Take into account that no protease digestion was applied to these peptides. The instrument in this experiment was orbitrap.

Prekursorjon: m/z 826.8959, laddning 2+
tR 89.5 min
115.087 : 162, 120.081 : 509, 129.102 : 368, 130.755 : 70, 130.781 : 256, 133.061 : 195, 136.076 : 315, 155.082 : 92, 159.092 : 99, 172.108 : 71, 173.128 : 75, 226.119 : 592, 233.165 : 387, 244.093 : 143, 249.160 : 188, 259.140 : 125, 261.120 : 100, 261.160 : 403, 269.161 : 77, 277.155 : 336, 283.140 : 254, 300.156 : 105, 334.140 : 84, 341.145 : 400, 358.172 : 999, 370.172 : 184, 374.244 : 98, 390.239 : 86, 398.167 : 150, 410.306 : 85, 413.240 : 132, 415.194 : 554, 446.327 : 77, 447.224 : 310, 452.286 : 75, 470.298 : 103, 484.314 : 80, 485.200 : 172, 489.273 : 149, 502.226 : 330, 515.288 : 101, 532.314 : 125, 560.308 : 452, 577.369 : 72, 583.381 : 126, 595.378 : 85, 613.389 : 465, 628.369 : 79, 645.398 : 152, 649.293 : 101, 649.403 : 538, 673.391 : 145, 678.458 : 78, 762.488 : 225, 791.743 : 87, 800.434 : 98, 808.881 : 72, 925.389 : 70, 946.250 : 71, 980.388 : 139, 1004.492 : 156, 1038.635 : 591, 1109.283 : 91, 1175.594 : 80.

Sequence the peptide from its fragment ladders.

Precursor m/z 826.8959 at 2+ works out to 1651.777 Da neutral mass.

The y ions, taken from the C-terminus, build up from water plus a proton (19.018):
y1 133.061: +114.043 = N
y2 261.120: +128.059 = Q
y3 358.172: +97.052 = P
y4 415.194: +57.022 = G
y5 502.226: +87.032 = S
y6 649.293: +147.067 = F
y(n) 980.388: +331.095 = unidentified residues
Taking the last y ion from MH+ leaves 672.40 = unidentified residues

With a proton (1.007) as the starting point, the b ladder from the N-terminus reads:
b2 261.160: +260.153 = a gap consistent with F + L/I
b3 374.244: +113.084 = L/I
b4 489.273: +115.029 = D
b5 560.308: +71.035 = A
b6 673.391: +113.083 = L/I
b(n) 1004.492: +331.101 = unidentified residues

Putting the steps together: <260.153>LDAL<331.101>FSGPQN. This is not a full sequence. Leu and Ile weigh the same, so both are written L.

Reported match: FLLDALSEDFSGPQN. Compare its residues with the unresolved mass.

Gap 260.153 -> FL (260.152)
Gap 331.101 -> SED (331.102)
Its calculated mass is 1651.773 Da, and the precursor gives 1651.777.

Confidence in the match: 0.99
Explained peaks:
120.081 → imm F
133.061 → y1
155.082 → GP internal
226.119 → PQ internal
233.165 → a2
244.093 → y2-NH3
261.120 → y2
261.160 → b2
283.140 → GPQ internal
300.156 → LDA internal
341.145 → y3-NH3
358.172 → y3
370.172 → SGPQ internal
374.244 → b3
398.167 → y4-NH3
413.240 → LLDA internal
415.194 → y4
485.200 → y5-NH3
489.273 → b4
502.226 → y5
532.314 → a5
560.308 → b5
645.398 → a6
649.293 → y6
673.391 → b6
980.388 → y9
1004.492 → b9